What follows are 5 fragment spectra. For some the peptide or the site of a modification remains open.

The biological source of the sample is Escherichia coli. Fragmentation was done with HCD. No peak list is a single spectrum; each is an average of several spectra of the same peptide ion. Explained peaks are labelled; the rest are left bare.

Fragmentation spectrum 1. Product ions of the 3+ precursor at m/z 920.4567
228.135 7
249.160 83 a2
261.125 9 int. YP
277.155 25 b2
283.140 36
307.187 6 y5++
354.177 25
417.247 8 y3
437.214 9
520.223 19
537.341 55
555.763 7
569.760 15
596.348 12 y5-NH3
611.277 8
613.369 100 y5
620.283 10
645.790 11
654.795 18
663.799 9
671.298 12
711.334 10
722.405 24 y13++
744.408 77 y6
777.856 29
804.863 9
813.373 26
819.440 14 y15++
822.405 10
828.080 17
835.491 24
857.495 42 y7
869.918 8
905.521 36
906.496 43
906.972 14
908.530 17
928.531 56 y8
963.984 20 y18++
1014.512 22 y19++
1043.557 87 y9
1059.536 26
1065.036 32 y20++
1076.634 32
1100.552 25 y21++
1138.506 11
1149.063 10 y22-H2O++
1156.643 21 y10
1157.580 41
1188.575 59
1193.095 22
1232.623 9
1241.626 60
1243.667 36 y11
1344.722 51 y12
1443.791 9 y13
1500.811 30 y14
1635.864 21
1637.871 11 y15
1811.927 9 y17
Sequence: LYPAN(deam)ATTN(deam)SSHGVTSIDAIMPVLER - high
Intensity explained: 52% | Taxon: Escherichia coli | Order not shown by the fragments: L1-Y2, P3-N5, P22-V23, L24-R26

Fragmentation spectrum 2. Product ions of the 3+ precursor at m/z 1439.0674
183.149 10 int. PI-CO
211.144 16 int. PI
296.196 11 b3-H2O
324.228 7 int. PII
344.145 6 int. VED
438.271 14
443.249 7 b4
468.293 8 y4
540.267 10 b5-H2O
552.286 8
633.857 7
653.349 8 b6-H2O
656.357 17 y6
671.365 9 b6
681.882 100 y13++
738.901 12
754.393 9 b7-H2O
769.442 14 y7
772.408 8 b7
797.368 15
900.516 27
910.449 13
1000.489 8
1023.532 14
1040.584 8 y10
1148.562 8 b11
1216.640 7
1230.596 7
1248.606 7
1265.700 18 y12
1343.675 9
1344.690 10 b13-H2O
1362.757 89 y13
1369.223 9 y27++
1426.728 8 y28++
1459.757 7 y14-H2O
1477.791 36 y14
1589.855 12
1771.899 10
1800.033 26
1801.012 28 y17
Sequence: LTVEDLTGGN(deam)FTITN(deam)GGVFGSLMSTPIIN(deam)PPQSAILGMHAIK - fairly high
Intensity explained: 70% | Taxon: Escherichia coli | Order not shown by the fragments: L1-E4, D5-L6, G8-F11, T12-T14, G16-T25, P26-I28, P31-Q32, S33-I35, G37-M38, H39-K42

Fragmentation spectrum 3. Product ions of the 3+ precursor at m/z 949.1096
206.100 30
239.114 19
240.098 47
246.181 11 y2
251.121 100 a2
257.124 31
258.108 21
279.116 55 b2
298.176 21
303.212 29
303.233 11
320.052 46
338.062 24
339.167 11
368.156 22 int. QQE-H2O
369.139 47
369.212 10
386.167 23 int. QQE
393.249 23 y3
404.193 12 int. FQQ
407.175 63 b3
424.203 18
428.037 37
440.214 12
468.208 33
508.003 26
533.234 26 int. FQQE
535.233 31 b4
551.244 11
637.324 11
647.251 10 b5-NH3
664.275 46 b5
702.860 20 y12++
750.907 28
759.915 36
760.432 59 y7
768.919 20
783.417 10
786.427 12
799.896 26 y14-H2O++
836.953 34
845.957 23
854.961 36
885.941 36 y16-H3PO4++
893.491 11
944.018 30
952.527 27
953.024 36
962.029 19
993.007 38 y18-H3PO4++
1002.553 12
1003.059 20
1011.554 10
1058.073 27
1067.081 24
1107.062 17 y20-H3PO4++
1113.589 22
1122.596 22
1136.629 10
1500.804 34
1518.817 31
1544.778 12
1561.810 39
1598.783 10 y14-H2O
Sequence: MFQQEVTIT(ph)APN(deam)GLH(ph)TRPAAQFVK - medium; alternatively MFQQEVT(ph)ITAPN(deam)GLH(ph)TRPAAQFVK - very low
Taxon: Escherichia coli

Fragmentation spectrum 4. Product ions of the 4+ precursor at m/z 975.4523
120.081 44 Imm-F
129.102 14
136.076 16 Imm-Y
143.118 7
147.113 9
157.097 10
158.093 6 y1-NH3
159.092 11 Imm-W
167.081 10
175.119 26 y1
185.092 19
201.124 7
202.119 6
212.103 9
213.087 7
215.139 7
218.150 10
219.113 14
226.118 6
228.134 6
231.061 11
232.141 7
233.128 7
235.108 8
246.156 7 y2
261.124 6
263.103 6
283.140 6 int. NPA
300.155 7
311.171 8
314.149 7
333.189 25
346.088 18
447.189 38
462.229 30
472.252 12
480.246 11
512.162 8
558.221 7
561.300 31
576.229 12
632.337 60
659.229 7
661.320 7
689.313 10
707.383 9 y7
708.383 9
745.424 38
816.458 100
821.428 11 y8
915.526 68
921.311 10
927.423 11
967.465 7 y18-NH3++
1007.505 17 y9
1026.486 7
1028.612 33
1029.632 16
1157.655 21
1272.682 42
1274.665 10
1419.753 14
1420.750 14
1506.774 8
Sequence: LMPN(deam)VAAFNSDNPANPYMEGEVN(deam)LGMIWNGSAFVAR - very low; alternatively LMPN(deam)VAAFNSDN(deam)PANPYMEGEVNLGMIWNGSAFVAR - very low; alternatively LMPNVAAFN(deam)SDNPANPYMEGEVN(deam)LGMIWNGSAFVAR - very low; alternatively LMPN(deam)VAAFNSDNPAN(deam)PYMEGEVNLGMIWNGSAFVAR - very low

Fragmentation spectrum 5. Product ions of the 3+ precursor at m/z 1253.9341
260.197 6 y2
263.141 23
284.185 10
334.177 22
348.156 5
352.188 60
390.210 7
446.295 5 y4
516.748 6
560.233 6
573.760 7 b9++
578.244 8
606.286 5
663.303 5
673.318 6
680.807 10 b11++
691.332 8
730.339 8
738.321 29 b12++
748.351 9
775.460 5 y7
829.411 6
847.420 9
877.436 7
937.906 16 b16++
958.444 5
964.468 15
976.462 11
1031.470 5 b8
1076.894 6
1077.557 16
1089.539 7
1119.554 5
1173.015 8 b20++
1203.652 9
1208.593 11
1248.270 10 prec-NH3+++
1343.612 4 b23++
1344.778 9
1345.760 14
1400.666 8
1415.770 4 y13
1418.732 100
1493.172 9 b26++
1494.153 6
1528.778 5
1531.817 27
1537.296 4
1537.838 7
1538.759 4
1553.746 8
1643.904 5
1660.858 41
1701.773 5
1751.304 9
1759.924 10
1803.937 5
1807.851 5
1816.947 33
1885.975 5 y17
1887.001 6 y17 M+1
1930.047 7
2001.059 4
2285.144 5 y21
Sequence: MFNRPNRN(deam)DVDDGVQDIQNDVNQLADSLESVLK - very low; alternatively MFN(deam)RPNRNDVDDGVQDIQNDVNQLADSLESVLK - very low; alternatively MFNRPN(deam)RNDVDDGVQDIQNDVNQLADSLESVLK - very low
Taxon: Escherichia coli